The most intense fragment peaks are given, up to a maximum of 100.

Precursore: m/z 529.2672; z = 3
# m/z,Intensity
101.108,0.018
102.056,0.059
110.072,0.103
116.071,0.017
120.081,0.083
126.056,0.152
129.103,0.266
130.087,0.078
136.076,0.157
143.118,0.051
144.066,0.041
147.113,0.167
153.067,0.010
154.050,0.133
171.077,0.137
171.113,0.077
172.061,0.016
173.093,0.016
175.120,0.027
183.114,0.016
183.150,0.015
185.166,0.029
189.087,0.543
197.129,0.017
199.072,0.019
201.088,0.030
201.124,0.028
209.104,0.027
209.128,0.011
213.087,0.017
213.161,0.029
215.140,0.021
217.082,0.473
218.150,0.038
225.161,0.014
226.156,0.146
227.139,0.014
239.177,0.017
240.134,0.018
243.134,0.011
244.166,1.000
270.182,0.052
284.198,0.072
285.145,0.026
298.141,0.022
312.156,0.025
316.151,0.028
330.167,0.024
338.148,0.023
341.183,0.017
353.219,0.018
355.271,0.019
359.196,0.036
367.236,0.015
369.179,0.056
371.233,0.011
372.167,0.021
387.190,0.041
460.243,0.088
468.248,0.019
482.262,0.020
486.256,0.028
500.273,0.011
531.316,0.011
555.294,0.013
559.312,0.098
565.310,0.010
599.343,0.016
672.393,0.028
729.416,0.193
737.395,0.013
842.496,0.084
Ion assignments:
175.120,y1 +R
737.395,y6
209.104,b2 +HA
372.167,b3 +Y
110.072,imm. H
136.076,imm. Y
Top candidate: HAYLNSYYQTGLR, 40%; or none of these, 60%
Precursor neutral mass: 1584.780 Da
Probably co-isolated: SELGLVTDPK, 2+, precursor 529.79. Ions: y1 147.113, b2 217.082, y2 244.166, b3 330.167, b4 387.190, y4 460.243, b5 500.273, y5 559.312, b6 599.343, y6 672.393, y7 729.416, y8 842.496

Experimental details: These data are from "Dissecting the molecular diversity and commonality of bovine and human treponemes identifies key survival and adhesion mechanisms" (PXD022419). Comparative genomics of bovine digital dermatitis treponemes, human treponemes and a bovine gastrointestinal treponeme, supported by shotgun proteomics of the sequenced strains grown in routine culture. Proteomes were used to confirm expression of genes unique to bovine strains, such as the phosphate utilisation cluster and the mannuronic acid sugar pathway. Sample details: material: cell pellet. The proteins underwent trypsin digestion. Analysis was carried out on Q Exactive.